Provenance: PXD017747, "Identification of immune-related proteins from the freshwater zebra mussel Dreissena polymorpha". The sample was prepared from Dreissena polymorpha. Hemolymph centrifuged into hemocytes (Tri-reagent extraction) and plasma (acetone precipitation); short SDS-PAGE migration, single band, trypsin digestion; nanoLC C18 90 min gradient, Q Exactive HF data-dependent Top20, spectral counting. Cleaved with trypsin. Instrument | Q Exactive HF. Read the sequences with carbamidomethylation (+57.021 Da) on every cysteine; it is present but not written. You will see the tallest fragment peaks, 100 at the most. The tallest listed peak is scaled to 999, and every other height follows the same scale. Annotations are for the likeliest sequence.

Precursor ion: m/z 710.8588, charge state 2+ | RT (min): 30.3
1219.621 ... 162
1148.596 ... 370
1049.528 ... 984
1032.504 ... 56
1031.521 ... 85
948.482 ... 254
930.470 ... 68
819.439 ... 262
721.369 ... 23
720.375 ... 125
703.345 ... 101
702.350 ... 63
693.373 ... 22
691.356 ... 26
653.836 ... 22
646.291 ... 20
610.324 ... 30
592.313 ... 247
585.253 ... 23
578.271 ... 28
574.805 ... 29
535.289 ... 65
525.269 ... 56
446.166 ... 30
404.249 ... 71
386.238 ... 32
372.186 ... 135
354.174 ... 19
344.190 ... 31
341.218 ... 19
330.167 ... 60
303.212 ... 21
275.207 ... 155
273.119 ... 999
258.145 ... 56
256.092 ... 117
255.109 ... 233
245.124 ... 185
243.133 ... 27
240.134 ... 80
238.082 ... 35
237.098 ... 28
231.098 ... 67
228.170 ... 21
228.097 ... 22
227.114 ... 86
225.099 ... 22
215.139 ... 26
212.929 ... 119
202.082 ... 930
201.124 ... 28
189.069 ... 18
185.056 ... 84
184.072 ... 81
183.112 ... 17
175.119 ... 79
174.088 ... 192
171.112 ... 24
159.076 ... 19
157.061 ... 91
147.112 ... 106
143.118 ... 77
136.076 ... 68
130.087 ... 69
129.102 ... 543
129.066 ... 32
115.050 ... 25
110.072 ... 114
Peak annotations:
147.112  y1 +K
275.207  y2 +K
404.249  y3 +E
535.289  y4 +M
592.313  y5 +G
720.375  y6 +Q
819.439  y7 +V
948.482  y8 +E
1049.528  y9 +T
525.269  y9^2+
1148.596  y10 +V
574.805  y10^2+
1219.621  y11 +A
610.324  y11^2+
653.836  y12^2+ +S
202.082  b2 +NS
273.119  b3 +A
372.186  b4 +V
129.102  y1-H2O
130.087  y1-NH3
386.238  y3-H2O
703.345  y6-NH3
930.470  y8-H2O
1031.521  y9-H2O
1032.504  y9-NH3
184.072  b2-H2O
185.056  b2-NH3
255.109  b3-H2O
256.092  b3-NH3
354.174  b4-H2O
585.253  b6-NH3
174.088  a2
245.124  a3
344.190  a4
702.350  precursor-NH3^2+
143.118  internal AV-CO
159.076  internal SA
171.112  internal AV
183.112  internal VT-H2O
189.069  internal GM
201.124  internal VT
231.098  internal TE
240.134  internal EK-H2O
258.145  internal EK
330.167  internal VTE
Proposed sequence: NSAVTEVQGMEKK (0.99)
Error: +0.2 ppm
Explained intensity: 88%
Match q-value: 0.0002
Precursor neutral mass: 1419.703 Da
Order not shown by the fragments: none